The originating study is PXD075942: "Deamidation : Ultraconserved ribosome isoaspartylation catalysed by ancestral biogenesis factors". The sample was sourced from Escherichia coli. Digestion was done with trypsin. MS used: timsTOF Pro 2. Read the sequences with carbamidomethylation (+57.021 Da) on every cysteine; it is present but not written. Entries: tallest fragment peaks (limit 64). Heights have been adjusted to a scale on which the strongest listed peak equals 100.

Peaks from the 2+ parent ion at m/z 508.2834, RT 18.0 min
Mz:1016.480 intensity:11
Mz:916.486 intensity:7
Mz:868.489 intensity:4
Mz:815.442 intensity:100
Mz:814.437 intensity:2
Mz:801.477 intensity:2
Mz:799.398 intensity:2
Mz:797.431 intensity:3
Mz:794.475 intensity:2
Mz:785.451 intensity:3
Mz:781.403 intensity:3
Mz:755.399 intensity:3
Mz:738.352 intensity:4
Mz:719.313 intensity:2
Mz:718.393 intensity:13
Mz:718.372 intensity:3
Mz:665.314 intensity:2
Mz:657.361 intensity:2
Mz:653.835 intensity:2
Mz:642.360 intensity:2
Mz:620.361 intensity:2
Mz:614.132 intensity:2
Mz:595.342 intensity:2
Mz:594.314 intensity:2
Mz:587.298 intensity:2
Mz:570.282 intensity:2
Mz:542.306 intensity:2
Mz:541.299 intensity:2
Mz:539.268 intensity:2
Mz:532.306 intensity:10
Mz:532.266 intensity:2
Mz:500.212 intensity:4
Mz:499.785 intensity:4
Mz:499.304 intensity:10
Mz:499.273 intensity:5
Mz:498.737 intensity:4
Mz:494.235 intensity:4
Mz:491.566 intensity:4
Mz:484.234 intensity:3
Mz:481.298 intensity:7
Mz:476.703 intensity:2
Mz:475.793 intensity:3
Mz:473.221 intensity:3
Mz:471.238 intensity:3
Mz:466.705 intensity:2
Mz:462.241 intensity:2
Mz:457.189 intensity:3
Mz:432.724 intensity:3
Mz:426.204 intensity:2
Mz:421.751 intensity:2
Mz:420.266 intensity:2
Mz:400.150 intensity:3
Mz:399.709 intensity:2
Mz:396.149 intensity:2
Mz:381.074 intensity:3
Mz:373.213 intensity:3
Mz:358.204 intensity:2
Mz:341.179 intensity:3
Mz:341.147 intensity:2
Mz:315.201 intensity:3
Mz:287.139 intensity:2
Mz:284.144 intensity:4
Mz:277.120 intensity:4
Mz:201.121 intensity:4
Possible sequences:
1. VTPWGVQTK [confident, 98%]
Mods: none | Precursor mass error: +2.4 ppm | Intensity explained: 46% | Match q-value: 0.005 | Source protein: Large ribosomal subunit protein uL2 (rplB, P60424) | Organism: Escherichia coli | Termini: one end was not made by the enzyme | Stretches of unproven order: G5-K9
What each peak is: b2 at 201.121, y3-18 at 358.204, y7-17(2+) at 399.709, prec-18(2+) at 499.273, y5 at 532.306, y6 at 718.393, y7-18 at 797.431, y7 at 815.442, y8 at 916.486